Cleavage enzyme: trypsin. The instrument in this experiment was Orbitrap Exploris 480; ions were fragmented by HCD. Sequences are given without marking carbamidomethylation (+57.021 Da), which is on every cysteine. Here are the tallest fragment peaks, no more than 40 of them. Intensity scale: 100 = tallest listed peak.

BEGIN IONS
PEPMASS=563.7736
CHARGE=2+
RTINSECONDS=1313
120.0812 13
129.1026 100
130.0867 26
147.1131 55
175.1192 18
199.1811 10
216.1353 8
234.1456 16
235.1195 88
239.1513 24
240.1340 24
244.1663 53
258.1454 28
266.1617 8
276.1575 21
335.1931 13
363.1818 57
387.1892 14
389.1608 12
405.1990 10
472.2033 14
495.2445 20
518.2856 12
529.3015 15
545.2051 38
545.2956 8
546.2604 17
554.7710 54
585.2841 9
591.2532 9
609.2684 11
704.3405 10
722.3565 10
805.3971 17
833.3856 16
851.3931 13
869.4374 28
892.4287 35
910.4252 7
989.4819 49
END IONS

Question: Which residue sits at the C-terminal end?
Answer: The residue is lysine (K).

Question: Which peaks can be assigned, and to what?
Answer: {"y1": 147.1131, "y2": 276.1575, "y3": 405.1990, "y4": 518.2856, "y7": 805.3971, "y8": 892.4287, "y9": 989.4819, "y9++": 495.2445, "b2": 235.1195, "b6": 609.2684, "b7": 722.3565, "b8": 851.3931, "y1-H2O": 129.1026, "y1-NH3": 130.0867, "y2-H2O": 258.1454, "y3-H2O": 387.1892, "b6-H2O": 591.2532, "b7-H2O": 704.3405, "b8-H2O": 833.3856, "p-H2O++": 554.7710, "int(PSSAE)": 472.2033}

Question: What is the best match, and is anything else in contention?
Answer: HPSSAEIEEK (confidence 99%)

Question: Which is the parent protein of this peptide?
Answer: Karst (A0A8R2M7B4), residues 2136 to 2145; the same sequence is also encoded elsewhere (other genes: 2).

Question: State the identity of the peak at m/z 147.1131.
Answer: The peak at m/z 147.1131 is y1: the last residue (K), charge 1+.

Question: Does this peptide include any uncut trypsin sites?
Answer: Zero missed sites.